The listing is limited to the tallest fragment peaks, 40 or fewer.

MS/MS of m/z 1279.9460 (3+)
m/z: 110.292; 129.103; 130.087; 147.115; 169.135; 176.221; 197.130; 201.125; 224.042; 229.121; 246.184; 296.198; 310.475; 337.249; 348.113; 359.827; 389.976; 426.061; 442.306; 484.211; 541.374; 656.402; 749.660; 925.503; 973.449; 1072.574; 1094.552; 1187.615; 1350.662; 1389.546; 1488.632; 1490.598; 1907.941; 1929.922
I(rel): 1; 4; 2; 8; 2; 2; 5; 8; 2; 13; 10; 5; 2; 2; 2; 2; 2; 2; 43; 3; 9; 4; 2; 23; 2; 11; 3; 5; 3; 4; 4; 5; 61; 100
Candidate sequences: {"MVDDEELLELVEMEVRDLLSEYDFPGDDVPVVK": "90%"}
Modified residues: none | Calculated mass: 3836.8264 Da | Share of listed intensity explained: 62% | Bond coverage: 10 of 32 | Source protein: Elongation factor Tu (tuf, P33166) | Protein positions: 141-173 | Protein's organism: Bacillus subtilis | Order taken from the database: M1-R16, D17-E21, P25-D27, P30-V31
Assignments: 1907.941 is y17; 442.306 is y4; 925.503 is y9; 229.121 is internal-VE; 1072.574 is y10; 246.184 is y2; 541.374 is y5; 201.125 is internal-LS; 147.115 is y1; 1187.615 is y11; 296.198 is internal-VPV; 197.130 is internal-VP; 129.103 is y1-H2O; 656.402 is y6; 484.211 is internal-PGDDV; 1350.662 is y12; 130.087 is y1-NH3; 169.135 is internal-VP-CO

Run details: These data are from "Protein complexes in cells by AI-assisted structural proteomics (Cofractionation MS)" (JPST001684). Sampled organism(s): Bacillus subtilis subsp. subtilis str. 168. The sample: strain: 168. The sample was digested using trypsin. The experiment used Q Exactive as its mass spectrometer.